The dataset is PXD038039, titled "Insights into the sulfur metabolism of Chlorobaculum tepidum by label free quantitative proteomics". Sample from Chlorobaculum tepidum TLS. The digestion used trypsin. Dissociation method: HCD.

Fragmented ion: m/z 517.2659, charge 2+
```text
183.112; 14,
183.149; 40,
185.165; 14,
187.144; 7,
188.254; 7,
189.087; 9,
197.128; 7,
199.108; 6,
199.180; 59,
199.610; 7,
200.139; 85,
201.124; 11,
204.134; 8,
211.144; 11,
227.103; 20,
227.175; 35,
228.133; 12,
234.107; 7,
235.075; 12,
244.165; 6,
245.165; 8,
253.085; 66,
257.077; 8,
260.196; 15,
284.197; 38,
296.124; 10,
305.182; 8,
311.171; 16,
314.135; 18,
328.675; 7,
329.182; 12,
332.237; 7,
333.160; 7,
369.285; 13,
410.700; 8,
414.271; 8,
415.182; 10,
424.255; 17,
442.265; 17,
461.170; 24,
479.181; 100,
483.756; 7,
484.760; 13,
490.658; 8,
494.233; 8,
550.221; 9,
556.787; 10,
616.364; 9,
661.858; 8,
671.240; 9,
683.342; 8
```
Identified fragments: 253.085 [y2], 479.181 [y4], 550.221 [y5], 227.175 [b2], 284.197 [b3], 189.087 [y2-64], 235.075 [y2-18], 415.182 [y4-64], 461.170 [y4-18], 199.180 [a2], 296.124 [int(PES-18)], 314.135 [int(PES)], 329.182 [int(GISA)]
Shortlist:
- ILGISAPESM[Oxidation] - 0.99
PTMs: oxidation on M10 | Chemical formula: C44H76N10O16S | Theoretical neutral mass: 1032.5161 Da | Intensity explained: 46% | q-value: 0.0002 | Protein: Arginine--tRNA ligase (argS, Q8KGF3) | Protein positions: 542-551